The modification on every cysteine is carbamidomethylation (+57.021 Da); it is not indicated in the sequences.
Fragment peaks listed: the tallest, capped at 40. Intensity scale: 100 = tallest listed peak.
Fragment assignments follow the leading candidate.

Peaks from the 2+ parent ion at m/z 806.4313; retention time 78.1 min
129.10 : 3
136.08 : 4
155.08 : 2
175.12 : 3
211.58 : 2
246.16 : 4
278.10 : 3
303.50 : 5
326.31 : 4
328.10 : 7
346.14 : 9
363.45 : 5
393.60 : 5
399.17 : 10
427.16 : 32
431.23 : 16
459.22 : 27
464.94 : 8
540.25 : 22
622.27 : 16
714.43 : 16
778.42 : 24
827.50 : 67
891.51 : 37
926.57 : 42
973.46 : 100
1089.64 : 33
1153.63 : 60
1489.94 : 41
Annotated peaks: 136.08 -> immonium Y; 155.08 -> a2+; 175.12 -> y1+; 346.14 -> b3+; 431.23 -> a4+; 459.22 -> b4+; 714.43 -> y6-CH4SO+; 778.42 -> y6+; 827.50 -> y7-CH4SO+; 891.51 -> y7+; 926.57 -> y8-CH4SO+; 1089.64 -> y9-CH4SO+; 1153.63 -> y9+
Top candidate: (-17.03)-QAYLYVINKIM(+15.99)TR
ID confidence: high
Mods: cyclisation to pyroglutamate on the N-terminus and oxidation on M11; Molecular formula: C74H118N18O20S; Precursor error: -0.6 ppm; Explained intensity: 56%; Bond coverage: 5 of 12; Protein match: ATP synthase subunit b, chloroplastic (atpF, Q8HTL5); Position in protein: 135-147; Taxon: Chlamydomonas reinhardtii; Precursor neutral mass: 1610.848 Da; Stretches of unproven order: Q1-Y3, Y5-V6, N8-T12

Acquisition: Sample species: Chlamydomonas reinhardtii. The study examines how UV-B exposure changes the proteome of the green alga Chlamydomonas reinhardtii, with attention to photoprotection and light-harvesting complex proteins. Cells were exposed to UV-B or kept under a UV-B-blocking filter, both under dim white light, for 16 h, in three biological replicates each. The sample: material: cells, membrane-enriched pellet; treatment: control (UV-B blocked); time: 16 h; medium: High Salt Medium. Digestion of the proteins employed trypsin. MS used: Q Exactive HF.